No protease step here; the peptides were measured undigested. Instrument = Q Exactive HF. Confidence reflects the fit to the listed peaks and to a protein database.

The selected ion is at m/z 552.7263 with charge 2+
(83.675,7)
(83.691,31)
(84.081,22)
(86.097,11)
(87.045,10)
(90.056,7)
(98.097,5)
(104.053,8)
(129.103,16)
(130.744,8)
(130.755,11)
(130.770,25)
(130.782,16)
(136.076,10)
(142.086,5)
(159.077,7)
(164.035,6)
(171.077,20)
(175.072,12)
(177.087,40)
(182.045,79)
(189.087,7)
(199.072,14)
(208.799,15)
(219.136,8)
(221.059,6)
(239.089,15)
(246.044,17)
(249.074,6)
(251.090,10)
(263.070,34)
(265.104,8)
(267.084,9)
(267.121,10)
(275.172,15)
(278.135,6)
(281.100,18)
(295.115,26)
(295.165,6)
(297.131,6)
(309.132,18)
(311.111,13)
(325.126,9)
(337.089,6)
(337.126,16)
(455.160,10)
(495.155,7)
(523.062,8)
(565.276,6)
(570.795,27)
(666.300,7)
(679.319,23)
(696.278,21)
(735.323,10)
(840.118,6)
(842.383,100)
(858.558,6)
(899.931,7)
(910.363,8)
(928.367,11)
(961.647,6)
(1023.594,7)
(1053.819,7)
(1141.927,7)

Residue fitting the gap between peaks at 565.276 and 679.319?
Delta = 114.043; match: asparagine (N) (residue mass 114.043).

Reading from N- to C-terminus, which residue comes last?
Alanine, written A.

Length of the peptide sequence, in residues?
Number of residues: 9.

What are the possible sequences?
DM(ox)YNRMTSA - 99%

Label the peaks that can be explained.
y1	90.056
immonium M	104.053
immonium Y	136.076
y2-H2O	159.077
y2	177.087
b2-CH4SO	199.072
b2	263.070
y3	278.135
y5	565.276
y6	679.319
b5	696.278
y7	842.383
b7-H2O	910.363
b7	928.367